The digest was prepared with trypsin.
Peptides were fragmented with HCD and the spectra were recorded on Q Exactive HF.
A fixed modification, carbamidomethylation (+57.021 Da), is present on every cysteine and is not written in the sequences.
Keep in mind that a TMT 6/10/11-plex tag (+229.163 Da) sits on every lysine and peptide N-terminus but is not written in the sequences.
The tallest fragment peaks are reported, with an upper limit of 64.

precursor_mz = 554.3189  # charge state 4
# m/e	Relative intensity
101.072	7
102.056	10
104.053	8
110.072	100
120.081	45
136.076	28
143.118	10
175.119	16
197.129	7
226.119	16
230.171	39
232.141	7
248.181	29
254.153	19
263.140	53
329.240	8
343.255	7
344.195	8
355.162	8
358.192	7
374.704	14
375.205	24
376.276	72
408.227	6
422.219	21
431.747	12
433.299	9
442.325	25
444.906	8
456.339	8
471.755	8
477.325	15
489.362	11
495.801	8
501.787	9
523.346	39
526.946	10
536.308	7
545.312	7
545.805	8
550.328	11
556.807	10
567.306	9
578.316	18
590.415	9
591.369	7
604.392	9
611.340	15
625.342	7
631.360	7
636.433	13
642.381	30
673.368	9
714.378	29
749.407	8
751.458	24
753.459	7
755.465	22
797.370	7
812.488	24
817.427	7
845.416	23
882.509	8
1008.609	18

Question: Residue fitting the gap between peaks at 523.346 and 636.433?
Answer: The gap equals 113.087 and corresponds to leucine or isoleucine (L/I), which has a residue mass of 113.084.

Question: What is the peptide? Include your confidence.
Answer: ANYHQVLGHTLDIFK
Probability correct: 0.99
Other contenders: none in contention

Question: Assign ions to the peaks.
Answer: immonium H (110.072), y1 (376.276), immonium F (120.081), y2 (523.346), whole tag (230.171), immonium Y (136.076), y4 (751.458), b5^2 (422.219), b3 (578.316), y3 (636.433), a3 (550.328), b8^2 (556.807), b12^3 (526.946), b6^2 (471.755), immonium Q (101.072), b4^2 (358.192), b9^2 (625.342)